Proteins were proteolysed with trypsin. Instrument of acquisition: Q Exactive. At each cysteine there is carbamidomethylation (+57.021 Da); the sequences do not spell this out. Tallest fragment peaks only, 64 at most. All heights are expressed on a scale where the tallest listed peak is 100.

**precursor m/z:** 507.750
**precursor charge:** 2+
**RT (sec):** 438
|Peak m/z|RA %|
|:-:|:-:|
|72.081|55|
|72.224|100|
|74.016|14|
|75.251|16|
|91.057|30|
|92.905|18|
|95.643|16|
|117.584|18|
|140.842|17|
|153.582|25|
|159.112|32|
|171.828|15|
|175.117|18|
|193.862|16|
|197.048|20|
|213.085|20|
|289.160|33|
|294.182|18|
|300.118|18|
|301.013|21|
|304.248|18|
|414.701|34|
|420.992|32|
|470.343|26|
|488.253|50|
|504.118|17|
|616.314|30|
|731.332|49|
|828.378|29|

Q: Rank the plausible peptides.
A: VSPDQAQGGR
ID confidence: 99%

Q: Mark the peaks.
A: Imm-V at 72.081 | y5 at 488.253 | y7 at 731.332 | y8++ at 414.701 | y3 at 289.160 | a2 at 159.112 | y6 at 616.314 | y8 at 828.378 | y1 at 175.117 | internal SPD at 300.118

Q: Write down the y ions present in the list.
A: y1, y3, y5, y6, y7 and y8.

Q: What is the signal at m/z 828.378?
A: For m/z 828.378, the assignment is y8: the last 8 residues (PDQAQGGR), charge 1+.